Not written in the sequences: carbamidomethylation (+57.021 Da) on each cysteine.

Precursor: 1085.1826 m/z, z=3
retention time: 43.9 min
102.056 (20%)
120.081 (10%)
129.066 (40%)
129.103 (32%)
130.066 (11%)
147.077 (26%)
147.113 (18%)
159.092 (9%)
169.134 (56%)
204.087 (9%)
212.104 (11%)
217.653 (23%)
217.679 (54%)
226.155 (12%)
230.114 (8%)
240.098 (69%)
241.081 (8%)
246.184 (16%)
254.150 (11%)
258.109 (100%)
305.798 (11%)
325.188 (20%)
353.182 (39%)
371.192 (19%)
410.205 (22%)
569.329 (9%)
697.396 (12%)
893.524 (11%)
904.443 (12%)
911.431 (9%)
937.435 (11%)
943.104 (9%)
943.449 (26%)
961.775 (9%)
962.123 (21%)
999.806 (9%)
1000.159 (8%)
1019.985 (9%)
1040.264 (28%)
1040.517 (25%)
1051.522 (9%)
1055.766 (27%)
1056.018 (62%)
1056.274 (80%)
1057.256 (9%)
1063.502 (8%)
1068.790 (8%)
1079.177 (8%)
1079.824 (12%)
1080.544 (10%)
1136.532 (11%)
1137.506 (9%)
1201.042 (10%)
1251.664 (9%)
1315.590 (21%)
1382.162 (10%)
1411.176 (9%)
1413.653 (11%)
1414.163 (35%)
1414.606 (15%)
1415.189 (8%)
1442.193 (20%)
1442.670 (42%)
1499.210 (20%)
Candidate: EQLGPVTQEFW(+15.99)DNLEKETEGLRQEM(+15.99)SK, very low, 35%
Neutral mass: 3252.526 Da
Interpreted peaks: [(258.11, "b2"), (240.10, "b2-H2O"), (353.18, "b3-H2O"), (1414.16, "y23 2+ 13C"), (129.10, "y1-H2O"), (410.21, "b4-H2O"), (1315.59, "y21 2+"), (102.06, "a1"), (1442.19, "y24 2+"), (371.19, "b3"), (147.11, "y1"), (904.44, "y15 2+"), (1413.65, "y23 2+"), (1136.53, "y18 2+"), (254.15, "int GPV"), (120.08, "Imm-F"), (1201.04, "y19 2+"), (159.09, "Imm-W"), (1079.18, "prec-H2O 3+"), (241.08, "b2-NH3"), (230.11, "a2")]

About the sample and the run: Biological source: Homo sapiens. Conditions of this sample: material: HDL from plasma; clinical group: healthy control (potential kidney donor). Cleaved with trypsin. The peptides were measured on Q Exactive.